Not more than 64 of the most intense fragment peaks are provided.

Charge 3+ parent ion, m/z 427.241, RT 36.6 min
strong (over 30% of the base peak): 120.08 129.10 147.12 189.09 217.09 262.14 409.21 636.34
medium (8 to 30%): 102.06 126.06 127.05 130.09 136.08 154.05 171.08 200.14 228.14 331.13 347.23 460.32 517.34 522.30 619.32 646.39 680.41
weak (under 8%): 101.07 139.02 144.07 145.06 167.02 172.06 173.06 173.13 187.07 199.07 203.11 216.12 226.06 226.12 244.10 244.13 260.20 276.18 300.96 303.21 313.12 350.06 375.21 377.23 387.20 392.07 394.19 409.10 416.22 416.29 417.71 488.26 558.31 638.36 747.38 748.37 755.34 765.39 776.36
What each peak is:
120.08 → immonium F
129.10 → y1-H2O
147.12 → y1
130.09 → y1-NH3
102.06 → immonium E
347.23 → y3
460.32 → y4
646.39 → y6
260.20 → y2
101.07 → immonium Q
276.18 → b2
558.31 → y10-NH3²⁺
488.26 → b4-H2O
377.23 → b3
Top candidate: FKTEQGELSLK
Confidence in the match: 99%
PTMs: none; Calculated monoisotopic mass: 1278.6820 Da; Intensity explained: 23%; Backbone bonds with an ion: 7 of 10; Source protein: Biotin carboxyl carrier protein of acetyl-CoA carboxylase (accB, A0A1D2L755); Residues the ladder does not order: F1-K2, E4-Q5, G6-E7
Probably mixed in: SENIFDK, charge 2, m/z 426.72; its peaks: b2 217.09, y2 262.14, b3 331.13, y3 409.21, y4 522.30, y5 636.34, y6 765.39

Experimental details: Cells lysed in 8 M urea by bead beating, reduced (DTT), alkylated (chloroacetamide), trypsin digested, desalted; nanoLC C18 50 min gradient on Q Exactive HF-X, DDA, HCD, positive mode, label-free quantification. Recorded for this sample: material: bacterial cells; medium: meat simulation medium; time: exponential growth phase. Protein digestion was performed with trypsin. Instrument: Q Exactive HF-X; fragmentation: HCD.